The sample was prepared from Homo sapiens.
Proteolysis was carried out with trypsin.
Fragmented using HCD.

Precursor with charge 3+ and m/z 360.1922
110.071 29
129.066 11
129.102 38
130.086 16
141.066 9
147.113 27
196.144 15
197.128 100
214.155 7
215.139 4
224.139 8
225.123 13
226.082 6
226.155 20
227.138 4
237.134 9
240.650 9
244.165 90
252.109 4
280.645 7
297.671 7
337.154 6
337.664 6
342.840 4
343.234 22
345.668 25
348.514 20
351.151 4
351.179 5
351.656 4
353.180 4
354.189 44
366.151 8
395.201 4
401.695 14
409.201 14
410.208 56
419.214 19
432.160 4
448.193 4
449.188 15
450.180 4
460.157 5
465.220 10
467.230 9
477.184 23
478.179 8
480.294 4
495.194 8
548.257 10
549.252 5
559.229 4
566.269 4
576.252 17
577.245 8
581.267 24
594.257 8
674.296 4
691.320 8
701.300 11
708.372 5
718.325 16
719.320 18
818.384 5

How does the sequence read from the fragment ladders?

A neutral mass of 1077.555 Da follows from the precursor at m/z 360.1922 with charge 3+.

y ions: C-terminus first, starting mass water plus a proton (19.018):
y1 147.113: +128.095 = K
y2 244.165: +97.052 = P
y3 343.234: +99.069 = V
y4 480.294: +137.060 = H
y6 708.372: +228.078 = a gap that may be M + P, or N + N (this step gives no order)
Mass difference, last y ion to MH+: 370.19 = residues not identified by this step

Combined: <gap 370.19><gap 228.078>HVPK. These steps give only the mass of each gap.

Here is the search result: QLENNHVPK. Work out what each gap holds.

The gap of 370.19 is QLE, calculated 370.185.
The gap of 228.078 is NN, calculated 228.086.
Peptide mass: 1077.557 Da (calculated).

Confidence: confident
Annotation: 147.113 y1, 244.165 y2, 343.234 y3, 480.294 y4, 240.650 y4 2+, 297.671 y5 2+, 708.372 y6, 419.214 y7 2+, 129.102 y1-H2O, 130.086 y1-NH3, 226.155 y2-H2O, 227.138 y2-NH3, 410.208 y7-H2O 2+, 224.139 b2-H2O, 225.123 b2-NH3, 353.180 b3-H2O, 581.267 b5-H2O, 718.325 b6-H2O, 818.384 b7-NH3, 409.201 b7-H2O 2+, 214.155 a2, 354.189 prec-H2O 3+, 197.128 int VP, 237.134 int HV, 252.109 int NH, 351.179 int NHV, 366.151 int NNH, 465.220 int NNHV, 495.194 int ENNH, 110.071 immonium H